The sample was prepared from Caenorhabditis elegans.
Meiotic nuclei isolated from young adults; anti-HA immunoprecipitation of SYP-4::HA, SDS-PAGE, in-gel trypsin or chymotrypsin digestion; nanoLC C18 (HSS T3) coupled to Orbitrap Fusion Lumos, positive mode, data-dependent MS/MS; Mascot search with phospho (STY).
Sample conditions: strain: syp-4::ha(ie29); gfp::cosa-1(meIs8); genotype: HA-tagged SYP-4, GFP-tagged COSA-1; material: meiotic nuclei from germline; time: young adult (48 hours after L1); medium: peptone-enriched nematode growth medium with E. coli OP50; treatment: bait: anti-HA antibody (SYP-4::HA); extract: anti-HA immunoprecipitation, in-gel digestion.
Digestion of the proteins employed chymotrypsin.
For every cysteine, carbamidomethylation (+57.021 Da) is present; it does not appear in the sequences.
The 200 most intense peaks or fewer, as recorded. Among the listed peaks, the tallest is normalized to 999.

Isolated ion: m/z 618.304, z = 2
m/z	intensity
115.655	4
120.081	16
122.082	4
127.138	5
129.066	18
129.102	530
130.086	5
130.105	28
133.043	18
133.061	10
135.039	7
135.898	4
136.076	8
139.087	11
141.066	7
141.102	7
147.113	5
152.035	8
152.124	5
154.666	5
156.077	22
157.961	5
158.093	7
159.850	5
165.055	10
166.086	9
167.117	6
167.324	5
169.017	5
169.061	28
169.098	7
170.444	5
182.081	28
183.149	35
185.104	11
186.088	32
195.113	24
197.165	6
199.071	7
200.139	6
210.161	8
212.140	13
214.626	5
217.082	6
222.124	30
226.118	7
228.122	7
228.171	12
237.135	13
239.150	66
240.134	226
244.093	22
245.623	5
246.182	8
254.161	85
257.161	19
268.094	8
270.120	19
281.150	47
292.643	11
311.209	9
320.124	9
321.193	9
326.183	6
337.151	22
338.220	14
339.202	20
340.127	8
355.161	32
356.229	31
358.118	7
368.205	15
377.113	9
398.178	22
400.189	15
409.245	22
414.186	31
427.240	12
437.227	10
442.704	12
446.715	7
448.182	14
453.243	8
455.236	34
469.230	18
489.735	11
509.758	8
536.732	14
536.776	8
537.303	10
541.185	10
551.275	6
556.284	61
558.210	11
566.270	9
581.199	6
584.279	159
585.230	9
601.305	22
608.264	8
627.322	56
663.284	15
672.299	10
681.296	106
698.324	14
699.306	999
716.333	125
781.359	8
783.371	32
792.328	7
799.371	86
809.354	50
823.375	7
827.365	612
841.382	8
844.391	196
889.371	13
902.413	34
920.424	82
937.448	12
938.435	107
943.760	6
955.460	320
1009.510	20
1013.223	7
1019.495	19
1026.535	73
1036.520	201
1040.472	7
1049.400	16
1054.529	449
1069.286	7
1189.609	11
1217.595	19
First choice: PRGGSEDQKVY 99%
Formula: C52H82N16O19; Theoretical neutral mass: 1234.5942 Da; Share of listed intensity explained: 61%; Bonds covered: 8 of 10; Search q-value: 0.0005; Protein's organism: Caenorhabditis elegans; Observed mass: 1234.593 Da
What each peak is: 182.081 y1, 281.150 y2, 409.245 y3, 537.303 y4, 254.161 b2, 368.205 b4, 455.236 b5, 228.122 b5^2+, 584.279 b6, 292.643 b6^2+, 699.306 b7, 827.365 b8, 414.186 b8^2+, 955.460 b9, 1054.529 b10, 237.135 b2-NH3, 437.227 b5-H2O, 566.270 b6-H2O, 681.296 b7-H2O, 809.354 b8-H2O, 937.448 b9-H2O, 938.435 b9-NH3, 469.230 b9-H2O^2+, 1036.520 b10-H2O, 427.240 a5, 556.284 a6, 799.371 a8, 1026.535 a10, 199.071 internal SE-H2O, 217.082 internal SE, 228.171 internal KV, 244.093 internal DQ, 257.161 internal QK, 356.229 internal QKV, 136.076 imm Y